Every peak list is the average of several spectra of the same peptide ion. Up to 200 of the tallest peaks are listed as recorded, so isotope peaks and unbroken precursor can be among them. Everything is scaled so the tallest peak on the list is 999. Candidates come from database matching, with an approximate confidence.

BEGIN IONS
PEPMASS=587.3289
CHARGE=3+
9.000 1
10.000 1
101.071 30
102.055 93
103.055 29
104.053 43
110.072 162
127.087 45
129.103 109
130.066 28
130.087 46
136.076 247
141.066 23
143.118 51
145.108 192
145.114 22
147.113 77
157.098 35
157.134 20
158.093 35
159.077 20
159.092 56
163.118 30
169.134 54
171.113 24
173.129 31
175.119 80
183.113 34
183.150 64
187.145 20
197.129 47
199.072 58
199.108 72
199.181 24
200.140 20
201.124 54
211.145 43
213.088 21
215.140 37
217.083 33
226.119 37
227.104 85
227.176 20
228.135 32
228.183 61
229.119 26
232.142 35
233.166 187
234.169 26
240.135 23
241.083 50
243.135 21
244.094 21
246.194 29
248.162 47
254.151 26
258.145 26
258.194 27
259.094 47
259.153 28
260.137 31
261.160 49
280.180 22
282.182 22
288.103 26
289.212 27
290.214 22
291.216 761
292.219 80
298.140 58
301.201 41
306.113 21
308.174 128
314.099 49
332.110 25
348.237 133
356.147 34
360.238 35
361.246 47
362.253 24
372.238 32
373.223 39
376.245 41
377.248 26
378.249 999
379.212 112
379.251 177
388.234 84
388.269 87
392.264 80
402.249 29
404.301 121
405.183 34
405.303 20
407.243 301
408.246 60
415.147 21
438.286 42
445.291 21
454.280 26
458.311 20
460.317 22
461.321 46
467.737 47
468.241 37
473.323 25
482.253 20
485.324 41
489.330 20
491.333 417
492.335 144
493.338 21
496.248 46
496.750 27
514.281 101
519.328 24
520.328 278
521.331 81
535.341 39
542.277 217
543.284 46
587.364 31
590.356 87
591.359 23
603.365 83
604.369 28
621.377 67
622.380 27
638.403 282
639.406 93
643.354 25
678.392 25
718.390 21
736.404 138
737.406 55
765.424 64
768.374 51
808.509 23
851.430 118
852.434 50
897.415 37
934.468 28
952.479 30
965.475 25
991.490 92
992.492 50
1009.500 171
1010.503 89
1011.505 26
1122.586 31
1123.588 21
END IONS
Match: [+144.1021]-YVITDDTGLFISK[+144.1021]
Confidence: 99%
PTMs: an iTRAQ 4-plex tag on the N-terminus and an iTRAQ 4-plex tag on K13; Intensity explained: 60%; Protein match: Inosine triphosphate pyrophosphatase (MAL7P1.110, Q8IBP3); Species: Plasmodium falciparum
Peak assignments: imm. Y 136.076; int. TG-H2O 141.066; int. GL-CO 143.118; intact tag 145.108; int. TG 159.077; int. GL 171.113; int. IS-CO 173.129; int. IS-H2O 183.113; int. IT-CO 187.145; int. IT-H2O 197.129; int. TD-H2O 199.072; int. IS 201.124; int. IT 215.140; int. TD 217.083; int. LF-CO 233.166; int. LF-CO iso1 234.169; int. LF 261.160; a1 280.180; y1 291.216; y1 iso1 292.219; b1 308.174; int. TDD-H2O 314.099; int. TDD 332.110; y2-H2O 360.238; y5^2 376.245; y2 378.249; y2 iso1 379.251; b2 407.243; b2 iso1 408.246; y3-H2O 473.323; y3 491.333; y3 iso1 492.335; y3 iso2 493.338; b3 520.328; b3 iso1 521.331; b4-H2O 603.365; b4-H2O iso1 604.369; b4 621.377; b4 iso1 622.380; y4 638.403; y4 iso1 639.406; b5-H2O 718.390; b5 736.404; b5 iso1 737.406; y6 808.509; b6 851.430; b6 iso1 852.434; b7-H2O 934.468; b7 952.479; b8-H2O 991.490; b8-H2O iso1 992.492; b8 1009.500; b8 iso1 1010.503; b8 iso2 1011.505; b9 1122.586; b9 iso1 1123.588

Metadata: The material is from Plasmodium falciparum. The method of fragmentation was HCD.